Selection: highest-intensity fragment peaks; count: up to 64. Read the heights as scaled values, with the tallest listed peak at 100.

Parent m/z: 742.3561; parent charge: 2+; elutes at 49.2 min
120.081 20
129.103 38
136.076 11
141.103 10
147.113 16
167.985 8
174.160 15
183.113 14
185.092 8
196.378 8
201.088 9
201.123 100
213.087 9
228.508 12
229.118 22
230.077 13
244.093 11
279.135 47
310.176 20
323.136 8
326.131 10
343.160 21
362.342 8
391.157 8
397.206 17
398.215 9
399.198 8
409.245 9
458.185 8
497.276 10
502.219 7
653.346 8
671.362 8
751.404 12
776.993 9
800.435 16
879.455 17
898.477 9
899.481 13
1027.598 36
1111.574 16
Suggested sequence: DLNDFGAVNEVYK (99%)
PTMs: none; Measured neutral mass: 1482.698 Da
Identified fragments: 201.12 [a2]; 129.10 [y1-H2O]; 229.12 [b2]; 343.16 [b3]; 120.08 [imm(F)]; 310.18 [y2]; 879.46 [y8]; 147.11 [y1]; 230.08 [int ND]; 751.40 [y6]; 136.08 [imm(Y)]; 244.09 [int NE]; 326.13 [b3-NH3]; 409.25 [y3]; 458.19 [b4]

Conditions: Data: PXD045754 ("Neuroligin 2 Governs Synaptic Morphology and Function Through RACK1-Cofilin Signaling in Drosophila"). The sample analysed here came from Drosophila melanogaster. Sample conditions: extract: affinity pull-down. Protease used: trypsin. Data were collected with HCD fragmentation on Q Exactive.